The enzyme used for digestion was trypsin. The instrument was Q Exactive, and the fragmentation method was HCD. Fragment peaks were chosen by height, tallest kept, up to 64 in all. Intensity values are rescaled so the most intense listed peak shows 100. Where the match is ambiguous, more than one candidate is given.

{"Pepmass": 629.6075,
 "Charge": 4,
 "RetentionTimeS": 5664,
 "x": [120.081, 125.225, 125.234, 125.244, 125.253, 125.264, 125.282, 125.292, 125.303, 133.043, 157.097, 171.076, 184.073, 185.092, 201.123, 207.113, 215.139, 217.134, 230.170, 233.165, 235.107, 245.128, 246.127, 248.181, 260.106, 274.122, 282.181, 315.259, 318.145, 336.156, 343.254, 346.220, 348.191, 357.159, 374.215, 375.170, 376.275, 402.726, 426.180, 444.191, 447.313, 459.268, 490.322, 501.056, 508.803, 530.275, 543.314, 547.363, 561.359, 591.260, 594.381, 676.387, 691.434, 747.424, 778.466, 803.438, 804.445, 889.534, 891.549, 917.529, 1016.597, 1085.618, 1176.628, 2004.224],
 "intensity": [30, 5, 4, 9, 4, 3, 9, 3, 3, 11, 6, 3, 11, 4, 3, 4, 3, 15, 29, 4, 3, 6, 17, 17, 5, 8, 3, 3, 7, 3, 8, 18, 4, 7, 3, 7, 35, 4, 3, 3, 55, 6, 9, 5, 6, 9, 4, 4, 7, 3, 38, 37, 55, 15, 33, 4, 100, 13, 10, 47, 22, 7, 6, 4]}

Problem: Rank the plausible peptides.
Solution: [+229.1629]-LFADAGLVC[+57.0215]ITSFISPFAK[+229.1629] (secure)

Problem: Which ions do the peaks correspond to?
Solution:
b6: 804.45
y2: 447.31
y4: 691.43
b7: 917.53
y3: 594.38
b4: 676.39
y1: 376.28
y5: 778.47
immonium F: 120.08
cleaved tag: 230.17
b8: 1016.60
y4(2+): 346.22
int(C[+57.0215]I-CO): 246.13
b5: 747.42
int(PF-CO): 217.13
a7: 889.53
immonium C(cam): 133.04
y6: 891.55
b2: 490.32
b1: 343.25
int(C[+57.0215]I): 274.12
b3: 561.36
int(TSF-H2O): 318.15
int(C[+57.0215]IT): 375.17
int(C[+57.0215]IT-H2O): 357.16
b9: 1176.63
int(PF): 245.13
int(SP-CO): 157.10
int(VC[+57.0215]): 260.11
int(SF-CO): 207.11
int(SFI): 348.19
int(SP): 185.09
int(SF): 235.11
int(IT): 215.14
a1: 315.26
int(TSF): 336.16
int(IS): 201.12

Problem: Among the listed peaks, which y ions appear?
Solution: y1, y2, y3, y4, y5 and y6.